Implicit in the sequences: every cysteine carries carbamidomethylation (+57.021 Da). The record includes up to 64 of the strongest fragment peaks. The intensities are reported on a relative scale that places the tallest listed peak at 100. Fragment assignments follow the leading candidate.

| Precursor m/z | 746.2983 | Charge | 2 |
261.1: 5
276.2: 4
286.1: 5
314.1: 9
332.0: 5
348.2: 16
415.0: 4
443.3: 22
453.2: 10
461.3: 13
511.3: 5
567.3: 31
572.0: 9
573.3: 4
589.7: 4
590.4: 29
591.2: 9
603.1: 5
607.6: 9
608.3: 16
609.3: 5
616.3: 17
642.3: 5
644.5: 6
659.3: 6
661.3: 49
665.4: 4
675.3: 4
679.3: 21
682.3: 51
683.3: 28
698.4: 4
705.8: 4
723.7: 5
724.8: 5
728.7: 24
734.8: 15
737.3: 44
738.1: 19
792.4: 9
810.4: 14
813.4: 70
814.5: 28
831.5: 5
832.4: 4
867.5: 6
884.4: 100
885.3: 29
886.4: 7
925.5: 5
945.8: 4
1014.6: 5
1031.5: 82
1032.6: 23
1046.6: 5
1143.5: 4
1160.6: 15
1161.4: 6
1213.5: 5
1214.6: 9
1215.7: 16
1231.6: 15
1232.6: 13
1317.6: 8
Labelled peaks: b2 261.1 | b3-H2O 314.1 | y3 453.2 | b4 461.3 | y4 567.3 | y9-H2O^2 572.0 | b5-H2O 590.4 | b5-H2O iso1 591.2 | y10-H2O^2 607.6 | b5 608.3 | b5 iso1 609.3 | y10^2 616.3 | b6-H2O 661.3 | y5-NH3 665.4 | b6 679.3 | y5 682.3 | y5 iso1 683.3 | parent-H2O^2 737.3 | b7-H2O 792.4 | b7 810.4 | y6 813.4 | y6 iso1 814.5 | y7-NH3 867.5 | y7 884.4 | y7 iso1 885.3 | b8 925.5 | y8 1031.5 | y8 iso1 1032.6 | y9-NH3 1143.5 | y9 1160.6 | y10-H2O 1213.5 | y10-NH3 1214.6 | y10 1231.6 | y10 iso1 1232.6 | b11 1317.6
ID: EMAEFAMDNYDR (0.99)
Mods: none | Elemental formula: C62H90N16O23S2 | Precursor mass error: +1.0 ppm | Explained intensity: 78% | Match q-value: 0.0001 | Order not fixed by the main ion series: E1-M2, Y10-D11

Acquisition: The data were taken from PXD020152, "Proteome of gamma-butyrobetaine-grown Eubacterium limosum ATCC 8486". The sample is from Eubacterium limosum. For digestion, trypsin was used. The instrument in this experiment was Orbitrap Fusion. Fragments were measured at unit resolution, so match them within 0.5 m/z.